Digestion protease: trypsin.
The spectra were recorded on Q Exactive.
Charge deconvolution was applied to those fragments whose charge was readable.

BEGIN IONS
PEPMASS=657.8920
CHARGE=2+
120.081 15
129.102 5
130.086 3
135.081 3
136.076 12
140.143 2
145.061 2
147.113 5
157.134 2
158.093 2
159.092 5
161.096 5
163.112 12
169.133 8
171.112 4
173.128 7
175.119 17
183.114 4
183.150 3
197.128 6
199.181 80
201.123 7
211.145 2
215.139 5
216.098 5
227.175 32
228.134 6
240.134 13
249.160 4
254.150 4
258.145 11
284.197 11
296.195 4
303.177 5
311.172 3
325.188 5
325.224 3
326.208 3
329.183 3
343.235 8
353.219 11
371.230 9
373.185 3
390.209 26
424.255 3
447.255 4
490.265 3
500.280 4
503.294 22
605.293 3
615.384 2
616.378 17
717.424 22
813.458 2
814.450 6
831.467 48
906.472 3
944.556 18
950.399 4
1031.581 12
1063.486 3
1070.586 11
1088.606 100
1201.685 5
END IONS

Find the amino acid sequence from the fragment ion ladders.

Given a precursor m/z of 657.8920 and a charge of 2+, the neutral mass equals 1313.769 Da.

The y series goes from the C-terminus, and its starting value is water plus a proton (19.018):
y1 175.119: +156.101 = R
y2 303.177: +128.058 = Q
y3 390.209: +87.032 = S
y4 503.294: +113.085 = L/I
y5 616.378: +113.084 = L/I
y6 717.424: +101.046 = T
y7 831.467: +114.043 = N
y8 944.556: +113.089 = L/I
y9 1031.581: +87.025 = S
y10 1088.606: +57.025 = G
y11 1201.685: +113.079 = L/I
Difference between MH+ and the last y ion: 113.09 = L/I

b series | from N-terminus | start H+ (1.007):
b2 227.175: +226.168 = perhaps L/I + L/I
b3 284.197: +57.022 = G
b4 371.230: +87.033 = S

The peptide comes out as LLGSLNTLLSQR, calculated mass 1313.767 Da. The mass differences alone cannot distinguish L from I.

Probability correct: 99%
Matched peaks:
internal GS: 145.061
y1-NH3: 158.093
internal LG: 171.112
internal SL-CO: 173.128
y1: 175.119
internal SL-H2O: 183.114
internal TL-H2O: 197.128
a2: 199.181
internal SL: 201.123
internal TL: 215.139
internal NT: 216.098
b2: 227.175
internal LN: 228.134
internal LGS-H2O: 240.134
internal LGS: 258.145
b3: 284.197
y2: 303.177
internal LNT-H2O: 311.172
internal LNT: 329.183
a4: 343.235
b4-H2O: 353.219
b4: 371.230
y3-NH3: 373.185
y3: 390.209
y4: 503.294
y5: 616.378
y6: 717.424
y7-H2O: 813.458
y7-NH3: 814.450
y7: 831.467
y8: 944.556
y9: 1031.581
y10-H2O: 1070.586
y10: 1088.606
y11: 1201.685